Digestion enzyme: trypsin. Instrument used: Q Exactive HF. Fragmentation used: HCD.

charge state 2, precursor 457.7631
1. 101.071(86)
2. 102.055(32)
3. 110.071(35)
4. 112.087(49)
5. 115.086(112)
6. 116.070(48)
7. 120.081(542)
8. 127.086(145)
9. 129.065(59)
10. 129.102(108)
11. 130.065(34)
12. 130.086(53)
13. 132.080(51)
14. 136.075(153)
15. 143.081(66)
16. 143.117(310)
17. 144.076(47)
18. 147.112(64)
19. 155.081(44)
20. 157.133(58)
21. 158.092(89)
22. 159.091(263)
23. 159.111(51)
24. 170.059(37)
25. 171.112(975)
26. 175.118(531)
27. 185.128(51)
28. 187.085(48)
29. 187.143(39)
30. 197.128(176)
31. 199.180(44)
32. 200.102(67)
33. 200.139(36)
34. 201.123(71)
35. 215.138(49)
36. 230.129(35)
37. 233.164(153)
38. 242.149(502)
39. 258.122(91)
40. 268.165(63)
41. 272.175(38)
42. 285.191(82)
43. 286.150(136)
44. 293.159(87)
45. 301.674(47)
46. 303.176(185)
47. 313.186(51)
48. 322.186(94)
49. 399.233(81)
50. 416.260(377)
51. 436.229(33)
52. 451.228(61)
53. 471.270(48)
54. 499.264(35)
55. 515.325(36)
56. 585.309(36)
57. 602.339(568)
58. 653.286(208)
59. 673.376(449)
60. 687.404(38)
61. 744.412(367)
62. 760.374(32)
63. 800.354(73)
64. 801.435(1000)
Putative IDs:
1. LGAAWLQR (99%)
Modified residues: none
Chemical formula: C42H67N13O10
Monoisotopic mass: 913.5134 Da
Matched intensity: 70%
Bond coverage: 7 of 7
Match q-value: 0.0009
Peak annotations:
* 801.44 = y7
* 171.11 = b2
* 602.34 = y4
* 175.12 = y1
* 242.15 = b3
* 673.38 = y5
* 416.26 = y3
* 744.41 = y6
* 143.12 = a2
* 159.09 = imm W
* 303.18 = y2
* 286.15 = y2-17
* 115.09 = int AA-28
* 258.12 = int AW
* 158.09 = y1-17
* 293.16 = y4-17^2+
* 101.07 = imm Q
* 285.19 = a4
* 399.23 = y3-17
* 200.10 = int GAA
* 143.08 = int AA
* 129.07 = int GA
* 313.19 = b4
* 112.09 = imm R-17
* 471.27 = a5
* 301.67 = y4^2+
* 585.31 = y4-17
* 230.13 = int AW-28
* 499.26 = b5